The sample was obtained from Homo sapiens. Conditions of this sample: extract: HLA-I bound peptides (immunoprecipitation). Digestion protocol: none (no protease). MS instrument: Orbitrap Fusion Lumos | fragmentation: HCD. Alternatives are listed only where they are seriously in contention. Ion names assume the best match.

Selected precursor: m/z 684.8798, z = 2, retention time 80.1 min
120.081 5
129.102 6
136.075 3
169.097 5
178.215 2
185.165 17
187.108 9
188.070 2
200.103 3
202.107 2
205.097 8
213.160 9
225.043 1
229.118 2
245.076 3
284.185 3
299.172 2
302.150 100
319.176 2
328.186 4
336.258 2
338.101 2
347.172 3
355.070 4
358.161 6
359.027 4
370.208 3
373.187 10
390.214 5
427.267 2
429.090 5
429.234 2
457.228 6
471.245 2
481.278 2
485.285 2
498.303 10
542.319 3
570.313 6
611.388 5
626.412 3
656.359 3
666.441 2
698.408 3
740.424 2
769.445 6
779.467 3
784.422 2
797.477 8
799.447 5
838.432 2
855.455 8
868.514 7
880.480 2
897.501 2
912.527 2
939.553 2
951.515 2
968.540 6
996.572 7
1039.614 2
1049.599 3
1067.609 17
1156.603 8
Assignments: 169.097 is int AP, 185.165 is a2, 200.103 is int AQ, 205.097 is y1, 213.160 is b2, 229.118 is int LD, 245.076 is int DE, 299.172 is int VAQ, 302.150 is y2, 328.186 is b3, 358.161 is int LDE, 370.208 is int VAQA, 373.187 is y3, 427.267 is int KVAQ, 429.234 is a4, 457.228 is b4, 471.245 is int LDEL, 542.319 is a5, 570.313 is b5, 698.408 is b6, 779.467 is b7-H2O, 797.477 is b7, 799.447 is y7, 868.514 is b8, 912.527 is y8, 996.572 is b9, 1039.614 is a10, 1049.599 is b10-H2O, 1067.609 is b10, 1156.603 is y10
Proposed sequence: VLDELKVAQAPW
ID confidence: 99%
Close rivals: none in contention
Mods: none; Formula: C64H101N15O18; Theoretical neutral mass: 1367.7449 Da; Backbone bonds with an ion: 10 of 11; Protein: Carbamoyl-phosphate synthase [ammonia], mitochondrial (CPS1, P31327); Protein positions: 1095-1106; Species: Homo sapiens; Precursor neutral mass: 1367.745 Da; Order not fixed by the main ion series: V1-L2